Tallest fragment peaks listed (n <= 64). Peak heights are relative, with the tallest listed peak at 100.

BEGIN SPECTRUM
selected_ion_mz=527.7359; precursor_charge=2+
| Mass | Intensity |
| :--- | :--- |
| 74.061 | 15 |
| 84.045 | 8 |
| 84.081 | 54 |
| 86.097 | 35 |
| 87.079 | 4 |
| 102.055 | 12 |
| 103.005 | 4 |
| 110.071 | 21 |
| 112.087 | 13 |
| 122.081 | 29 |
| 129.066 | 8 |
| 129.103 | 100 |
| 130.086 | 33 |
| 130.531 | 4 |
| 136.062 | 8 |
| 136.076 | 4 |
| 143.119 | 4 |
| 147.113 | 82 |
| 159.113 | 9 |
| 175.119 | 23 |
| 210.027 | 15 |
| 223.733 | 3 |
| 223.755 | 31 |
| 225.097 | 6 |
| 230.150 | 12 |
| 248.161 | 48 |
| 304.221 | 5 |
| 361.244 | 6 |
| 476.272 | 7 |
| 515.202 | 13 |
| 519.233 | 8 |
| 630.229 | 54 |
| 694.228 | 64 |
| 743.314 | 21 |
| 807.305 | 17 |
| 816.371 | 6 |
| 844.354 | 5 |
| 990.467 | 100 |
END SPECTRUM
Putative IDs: {"RM[+15.9949]C[+57.0215]DDITK": "99%"}
PTMs: oxidation on M2 and carbamidomethylation on C3
Molecular formula: C40H71N13O16S2
Monoisotopic mass: 1053.4583 Da
Mass error: -1.0 ppm
Matched intensity: 64%
Bond coverage: 4 of 7
Protein match: ATP-dependent RNA helicase DBP2 (DBP2, P24783)
Residues: 371-378
Species: Saccharomyces cerevisiae
Precursor neutral mass: 1053.457 Da
Residues the ladder does not order: R1-D4
Identified fragments: {"imm(T)": 74.061, "imm(K-NH3)": 84.081, "imm(L/I)": 86.097, "imm(R-NH3)": 112.087, "y1-H2O": 129.103, "y1-NH3": 130.086, "y1": 147.113, "y2-H2O": 230.150, "y2": 248.161, "y3": 361.244, "y4": 476.272, "b4-CH4SO": 515.202, "b5-CH4SO": 630.229, "b5": 694.228, "b6-CH4SO": 743.314, "b6": 807.305}

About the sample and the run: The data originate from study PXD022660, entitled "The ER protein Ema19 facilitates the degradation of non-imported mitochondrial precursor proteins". The study's record names Chlamydomonas reinhardtii and Saccharomyces cerevisiae. The study asks how the ER membrane protein Ema19 affects the fate of mitochondrial precursor proteins that fail to be imported in yeast. Experimental condition: material: cell lysate; medium: full medium with 2% glucose; extract: GFP-Trap co-immunoprecipitation, on-bead tryptic digest. Protease for the digest: trypsin. The measurements were made on Q Exactive HF. Charge deconvolution was applied to those fragments whose charge was readable.